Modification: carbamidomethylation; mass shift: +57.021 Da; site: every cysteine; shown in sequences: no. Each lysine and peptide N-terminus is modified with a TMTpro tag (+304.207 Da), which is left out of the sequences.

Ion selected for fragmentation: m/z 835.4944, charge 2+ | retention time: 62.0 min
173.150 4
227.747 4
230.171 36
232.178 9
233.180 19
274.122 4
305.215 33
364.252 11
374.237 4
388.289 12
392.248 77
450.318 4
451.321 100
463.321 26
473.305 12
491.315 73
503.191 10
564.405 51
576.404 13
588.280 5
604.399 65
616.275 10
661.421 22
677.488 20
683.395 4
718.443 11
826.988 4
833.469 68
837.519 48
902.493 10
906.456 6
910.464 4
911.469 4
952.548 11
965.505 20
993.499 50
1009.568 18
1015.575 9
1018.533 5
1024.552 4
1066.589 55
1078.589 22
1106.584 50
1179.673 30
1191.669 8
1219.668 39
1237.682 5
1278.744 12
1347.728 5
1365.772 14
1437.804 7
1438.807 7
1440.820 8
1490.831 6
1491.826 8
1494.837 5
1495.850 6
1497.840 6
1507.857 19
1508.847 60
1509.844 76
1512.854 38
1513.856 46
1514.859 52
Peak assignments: 451.321 is y1 +K, 564.405 is y2 +L, 677.488 is y3 +L, 837.519 is y4 +C, 952.548 is y5 +D, 1009.568 is y6 +G, 1066.589 is y7 +G, 1179.673 is y8 +L, 1278.744 is y9 +V, 392.248 is b1 +S, 491.315 is b2 +V, 604.399 is b3 +L, 661.421 is b4 +G, 718.443 is b5 +G, 833.469 is b6 +D, 993.499 is b7 +C, 1106.584 is b8 +L, 1219.668 is b9 +L, 473.305 is b2-H2O, 364.252 is a1, 463.321 is a2, 576.404 is a3, 965.505 is a7, 1078.589 is a8, 1191.669 is a9, 826.988 is parent-NH3^2+, 274.122 is CL internal, 305.215 is whole tag
ID: SVLGGDCLLK
How sure: 0.99
Alternatives: nothing close
Modifications: only the fixed ones; Chemical formula: C61[13C]14H130N14[15N]4O21S; Precursor error: +0.8 ppm; Explained intensity: 64%; Backbone bonds with an ion: 9 of 9

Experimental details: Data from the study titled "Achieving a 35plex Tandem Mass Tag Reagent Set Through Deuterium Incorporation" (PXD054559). The origin of the sample is Homo sapiens. Recorded for this sample: material: cells. Proteolysis: trypsin. The peptide ions were fragmented by HCD.